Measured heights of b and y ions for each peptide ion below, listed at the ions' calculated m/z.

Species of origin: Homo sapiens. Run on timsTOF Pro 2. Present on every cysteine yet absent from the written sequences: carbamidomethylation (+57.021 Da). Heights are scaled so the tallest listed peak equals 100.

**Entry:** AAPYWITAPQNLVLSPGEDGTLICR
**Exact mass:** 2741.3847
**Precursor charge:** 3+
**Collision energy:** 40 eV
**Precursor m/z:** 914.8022
m/e | RA (%) | Ion
----- | ----- | -----
559.27 | 100 | y10^2
561.32 | 32 | y4
589.28 | 24 | b5
602.78 | 12 | y11^2
659.33 | 24 | y12^2
702.36 | 14 | b6
719.39 | 16 | y6
803.41 | 27 | b7
834.41 | 15 | y7
874.45 | 16 | b8
934.98 | 6 | y17^2
963.46 | 7 | y8
971.50 | 13 | b9
1020.48 | 31 | y9
1077.56 | 44 | y20^2
1099.56 | 6 | b10
1117.53 | 66 | y10
1204.56 | 49 | y11
1213.60 | 48 | b11
1300.66 | 17 | y23^2
1317.65 | 17 | y12
1326.68 | 13 | b12
1416.72 | 13 | y13
1425.75 | 11 | b13
1643.84 | 13 | y15

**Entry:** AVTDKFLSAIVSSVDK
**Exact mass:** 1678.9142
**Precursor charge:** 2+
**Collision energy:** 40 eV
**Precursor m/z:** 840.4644
m/e | RA (%) | Ion
----- | ----- | -----
262.14 | 33 | y2
387.19 | 40 | b4
448.24 | 24 | y4
515.28 | 9 | b5
535.27 | 100 | y5
634.34 | 47 | y6
662.35 | 42 | b6
747.42 | 27 | y7
818.46 | 9 | y8
905.49 | 38 | y9
1018.58 | 56 | y10
1046.59 | 40 | b10
1165.65 | 37 | y11
1319.72 | 19 | b13
1509.82 | 10 | y14
1533.82 | 9 | b15

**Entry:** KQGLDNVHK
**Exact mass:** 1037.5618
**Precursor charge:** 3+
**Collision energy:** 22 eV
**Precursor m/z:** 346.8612
m/e | RA (%) | Ion
----- | ----- | -----
284.17 | 83 | y2
314.18 | 17 | b3
383.24 | 100 | y3
497.28 | 82 | y4
542.29 | 45 | b5
612.31 | 15 | y5
725.39 | 100 | y6
782.42 | 17 | y7

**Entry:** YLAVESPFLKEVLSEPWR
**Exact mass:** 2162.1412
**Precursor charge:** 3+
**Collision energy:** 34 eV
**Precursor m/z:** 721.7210
m/e | RA (%) | Ion
----- | ----- | -----
277.15 | 80 | b2
348.19 | 12 | b3
447.26 | 68 | b4
458.25 | 38 | y3
587.29 | 82 | y4
674.33 | 43 | y5
760.39 | 23 | b7
787.41 | 26 | y6
794.43 | 64 | y13^2
858.95 | 27 | y14^2
886.48 | 39 | y7
944.00 | 100 | y16^2
1000.55 | 12 | y17^2
1015.52 | 43 | y8
1143.62 | 32 | y9
1256.70 | 12 | y10
1376.75 | 11 | b12

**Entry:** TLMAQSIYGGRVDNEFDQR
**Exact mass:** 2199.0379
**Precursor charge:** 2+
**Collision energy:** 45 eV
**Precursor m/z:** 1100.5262
m/e | RA (%) | Ion
----- | ----- | -----
303.18 | 85 | y2
545.28 | 100 | b5
694.32 | 12 | y5
808.36 | 39 | y6
965.48 | 25 | b9
1392.69 | 54 | b13

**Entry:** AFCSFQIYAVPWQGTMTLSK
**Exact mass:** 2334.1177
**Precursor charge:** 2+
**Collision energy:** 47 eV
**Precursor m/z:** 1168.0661
m/e | RA (%) | Ion
----- | ----- | -----
379.14 | 49 | b3
448.28 | 52 | y4
466.18 | 69 | b4
579.32 | 29 | y5
613.24 | 52 | b5
680.36 | 48 | y6
737.39 | 59 | y7
741.30 | 29 | b6
854.39 | 13 | b7
865.44 | 32 | y8
1017.45 | 13 | b8
1051.52 | 15 | y9
1088.49 | 67 | b9
1148.58 | 100 | y10
1187.56 | 32 | b10
1247.65 | 37 | y11
1318.68 | 71 | y12
1481.75 | 15 | y13
1594.83 | 51 | y14

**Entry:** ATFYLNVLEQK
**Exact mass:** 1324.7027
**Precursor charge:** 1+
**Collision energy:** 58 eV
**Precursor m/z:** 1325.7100
m/e | RA (%) | Ion
----- | ----- | -----
320.16 | 47 | b3
483.22 | 7 | b4
517.30 | 100 | y4
596.31 | 10 | b5
616.37 | 15 | y5
710.35 | 8 | b6
730.41 | 58 | y6
809.42 | 20 | b7
843.49 | 39 | y7
922.50 | 28 | b8
1006.56 | 29 | y8
1051.55 | 24 | b9
1153.63 | 31 | y9
1179.60 | 15 | b10
1254.67 | 7 | y10

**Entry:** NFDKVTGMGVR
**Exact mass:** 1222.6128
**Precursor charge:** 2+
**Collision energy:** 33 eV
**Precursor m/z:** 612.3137
m/e | RA (%) | Ion
----- | ----- | -----
331.21 | 25 | y3
377.15 | 73 | b3
462.25 | 23 | y4
519.27 | 37 | y5
604.31 | 88 | b5
620.32 | 59 | y6
719.39 | 100 | y7
847.48 | 35 | y8
1109.58 | 11 | y10

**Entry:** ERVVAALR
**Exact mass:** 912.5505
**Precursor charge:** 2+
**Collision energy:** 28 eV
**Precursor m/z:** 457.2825
m/e | RA (%) | Ion
----- | ----- | -----
286.15 | 44 | b2
359.24 | 13 | y3
430.28 | 15 | y4
484.29 | 65 | b4
529.35 | 29 | y5
555.32 | 89 | b5
626.36 | 100 | b6
628.41 | 28 | y6
739.45 | 37 | b7

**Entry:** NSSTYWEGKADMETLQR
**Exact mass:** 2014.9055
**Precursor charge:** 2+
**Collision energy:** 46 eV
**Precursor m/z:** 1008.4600
m/e | RA (%) | Ion
----- | ----- | -----
303.18 | 30 | y2
390.16 | 32 | b4
416.26 | 33 | y3
517.31 | 14 | y4
553.23 | 100 | b5
646.35 | 14 | y5
739.30 | 13 | b6
777.39 | 93 | y6
868.35 | 42 | b7
892.42 | 59 | y7
963.46 | 13 | y8
1053.46 | 64 | b9
1091.55 | 55 | y9
1148.57 | 29 | y10
1239.53 | 14 | b11
1277.62 | 17 | y11
1463.69 | 43 | y12
1600.66 | 41 | b14

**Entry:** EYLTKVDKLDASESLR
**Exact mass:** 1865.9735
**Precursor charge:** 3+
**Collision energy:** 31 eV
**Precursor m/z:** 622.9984
m/e | RA (%) | Ion
----- | ----- | -----
288.20 | 11 | y2
293.11 | 11 | b2
375.24 | 96 | y3
389.19 | 49 | y7^2
406.20 | 33 | b3
489.27 | 25 | b8^2
504.28 | 51 | y4
509.78 | 27 | y9^2
545.81 | 41 | b9^2
567.29 | 70 | y10^2
591.31 | 53 | y5
603.32 | 37 | b10^2
616.83 | 59 | y11^2
635.34 | 66 | b5
638.84 | 56 | b11^2
662.35 | 44 | y6
680.88 | 55 | y12^2
731.40 | 100 | y13^2
734.41 | 43 | b6
777.37 | 87 | y7
787.94 | 44 | y14^2
849.44 | 11 | b7
890.46 | 22 | y8
977.53 | 12 | b8
1018.55 | 11 | y9
1133.58 | 48 | y10
1232.65 | 12 | y11
1579.79 | 12 | b14

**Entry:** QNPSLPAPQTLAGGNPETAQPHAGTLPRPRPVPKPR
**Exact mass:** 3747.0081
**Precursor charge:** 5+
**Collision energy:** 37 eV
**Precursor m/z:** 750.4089
m/e | RA (%) | Ion
----- | ----- | -----
243.11 | 47 | b2
427.19 | 41 | b4
497.32 | 72 | y4
540.28 | 100 | b5
707.44 | 11 | y12^2
708.37 | 71 | b7
771.47 | 60 | y14^2
805.42 | 52 | b8
840.00 | 12 | y15^2
888.53 | 62 | y16^2
952.56 | 14 | y17^2
988.08 | 27 | y18^2
1034.53 | 36 | b10
1103.12 | 27 | y20^2
1151.65 | 72 | y21^2
1237.18 | 46 | y23^2
1301.21 | 28 | y25^2